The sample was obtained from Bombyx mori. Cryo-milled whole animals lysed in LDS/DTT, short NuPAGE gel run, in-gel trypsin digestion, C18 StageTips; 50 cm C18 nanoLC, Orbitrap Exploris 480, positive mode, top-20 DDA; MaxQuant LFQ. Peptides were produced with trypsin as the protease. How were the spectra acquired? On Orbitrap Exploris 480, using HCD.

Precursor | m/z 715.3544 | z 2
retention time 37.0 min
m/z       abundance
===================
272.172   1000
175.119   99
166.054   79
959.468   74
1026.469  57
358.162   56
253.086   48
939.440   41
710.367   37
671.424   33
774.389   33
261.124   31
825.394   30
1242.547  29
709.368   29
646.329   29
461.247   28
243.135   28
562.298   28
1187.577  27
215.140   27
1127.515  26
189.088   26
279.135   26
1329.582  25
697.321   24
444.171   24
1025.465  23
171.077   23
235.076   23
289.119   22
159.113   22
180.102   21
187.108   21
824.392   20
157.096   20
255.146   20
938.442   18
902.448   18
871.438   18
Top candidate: LEDLGQQTQNQR 0.99
Monoisotopic mass: 1428.6957 Da | Mass error: -1.0 ppm | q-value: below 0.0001 | Protein match: Uncharacterized protein (A0A8R2M5H8) | Taxon: Bombyx mori | Measured neutral mass: 1428.694 Da | Order not fixed by the main ion series: L1-E2, T8-Q11
Identified fragments: y1 at 175.119, a2 at 215.140, b2 at 243.135, b3 at 358.162, y5 at 646.329, y6 at 774.389, y7 at 902.448, y8 at 959.468, y10 at 1187.577
Likely also present: VSDTSNDFTGQTR (2+), giving b2 at 187.108, y4 at 461.247, y5 at 562.298, y6 at 709.368, y7 at 824.392, y8 at 938.442, y9 at 1025.465